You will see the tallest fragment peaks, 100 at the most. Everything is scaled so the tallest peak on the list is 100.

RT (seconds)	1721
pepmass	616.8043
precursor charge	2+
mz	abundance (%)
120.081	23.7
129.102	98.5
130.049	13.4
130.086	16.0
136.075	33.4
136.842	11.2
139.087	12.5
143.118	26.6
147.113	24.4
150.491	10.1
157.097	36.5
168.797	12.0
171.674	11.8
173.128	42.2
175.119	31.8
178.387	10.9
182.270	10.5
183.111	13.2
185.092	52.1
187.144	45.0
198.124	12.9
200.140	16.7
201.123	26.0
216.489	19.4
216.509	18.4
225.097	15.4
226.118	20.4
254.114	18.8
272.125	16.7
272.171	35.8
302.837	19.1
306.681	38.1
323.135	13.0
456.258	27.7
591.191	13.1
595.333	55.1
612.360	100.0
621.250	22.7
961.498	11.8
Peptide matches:
1) SPSSFDPSRPR (confidence 0.99)
Modified residues: none
Elemental formula: C52H81N17O18
Backbone bonds with an ion: 5 of 10
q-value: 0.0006
Neutral mass: 1231.594 Da
What each peak is: 120.08 -> imm. F, 157.10 -> a2, 175.12 -> y1, 185.09 -> b2, 254.11 -> b3-H2O, 272.13 -> b3, 272.17 -> y2, 306.68 -> y5++, 595.33 -> y5-NH3, 612.36 -> y5, 621.25 -> b6

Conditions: Experimental condition: material: conidial surface peptides (trypsin shaving); medium: potato dextrose agar. The enzyme used for digestion was trypsin. Instrument | Q Exactive HF.